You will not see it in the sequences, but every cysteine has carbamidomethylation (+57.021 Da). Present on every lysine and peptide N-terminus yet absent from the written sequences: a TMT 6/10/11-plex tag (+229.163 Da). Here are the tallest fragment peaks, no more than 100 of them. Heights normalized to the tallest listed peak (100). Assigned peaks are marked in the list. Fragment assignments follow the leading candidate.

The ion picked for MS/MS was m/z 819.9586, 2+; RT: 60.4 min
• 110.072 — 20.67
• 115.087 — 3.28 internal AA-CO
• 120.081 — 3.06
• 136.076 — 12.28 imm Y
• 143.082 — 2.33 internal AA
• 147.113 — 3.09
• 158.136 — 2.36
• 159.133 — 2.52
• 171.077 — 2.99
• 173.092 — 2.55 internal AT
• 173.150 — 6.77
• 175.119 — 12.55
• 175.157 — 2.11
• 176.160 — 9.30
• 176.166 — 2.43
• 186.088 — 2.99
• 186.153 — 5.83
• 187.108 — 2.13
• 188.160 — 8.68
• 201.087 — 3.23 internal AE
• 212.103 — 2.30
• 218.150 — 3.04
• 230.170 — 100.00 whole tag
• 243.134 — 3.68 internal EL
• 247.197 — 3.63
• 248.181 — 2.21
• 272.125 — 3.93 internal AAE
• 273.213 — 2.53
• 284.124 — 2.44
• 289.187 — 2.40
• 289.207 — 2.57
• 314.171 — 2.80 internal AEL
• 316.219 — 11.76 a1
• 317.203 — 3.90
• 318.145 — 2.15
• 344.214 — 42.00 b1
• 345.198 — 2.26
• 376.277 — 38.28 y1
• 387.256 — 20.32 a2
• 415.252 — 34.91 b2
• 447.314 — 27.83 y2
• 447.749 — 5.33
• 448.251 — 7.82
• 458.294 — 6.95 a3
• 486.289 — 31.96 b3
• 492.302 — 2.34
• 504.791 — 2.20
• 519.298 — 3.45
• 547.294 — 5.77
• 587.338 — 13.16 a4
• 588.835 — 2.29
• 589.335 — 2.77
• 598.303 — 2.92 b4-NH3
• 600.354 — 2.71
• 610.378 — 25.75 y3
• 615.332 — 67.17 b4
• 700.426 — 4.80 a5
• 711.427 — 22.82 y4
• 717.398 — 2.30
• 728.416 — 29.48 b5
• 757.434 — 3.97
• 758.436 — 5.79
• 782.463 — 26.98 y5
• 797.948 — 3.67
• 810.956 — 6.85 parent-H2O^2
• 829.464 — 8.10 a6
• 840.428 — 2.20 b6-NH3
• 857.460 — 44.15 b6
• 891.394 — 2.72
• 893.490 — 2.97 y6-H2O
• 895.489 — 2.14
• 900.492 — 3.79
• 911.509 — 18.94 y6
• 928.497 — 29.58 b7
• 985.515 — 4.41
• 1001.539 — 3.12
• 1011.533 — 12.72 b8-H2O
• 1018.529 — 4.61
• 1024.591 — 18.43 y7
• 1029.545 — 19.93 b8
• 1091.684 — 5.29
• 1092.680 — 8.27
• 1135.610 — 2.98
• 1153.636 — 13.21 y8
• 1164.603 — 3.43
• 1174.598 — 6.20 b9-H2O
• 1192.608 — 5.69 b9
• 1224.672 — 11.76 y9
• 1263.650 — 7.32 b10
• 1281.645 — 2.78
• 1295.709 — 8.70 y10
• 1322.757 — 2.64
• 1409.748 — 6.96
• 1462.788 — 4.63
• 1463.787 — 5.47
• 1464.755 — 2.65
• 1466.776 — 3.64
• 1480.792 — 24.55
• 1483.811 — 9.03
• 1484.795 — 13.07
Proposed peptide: NAAELEATYAK (very strong)
PTMs: only the fixed ones | Chemical formula: C67[13C]8H121N15[15N]2O23 | Matched intensity: 73% | Cleavages seen: 10 of 10 | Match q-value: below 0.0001 | From protein: LD39232p2 (Dmel\CG43346, M9NEW0) | Residues: 104-114 | Measured neutral mass: 1637.903 Da

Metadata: Species of origin: Drosophila melanogaster. Experimental condition: extract: iPOND streptavidin pull-down of EdU-labelled nascent chromatin; multiplexed conditions: EdU pulse and thymidine chase replicates. The proteins underwent trypsin digestion. Frag. method: HCD.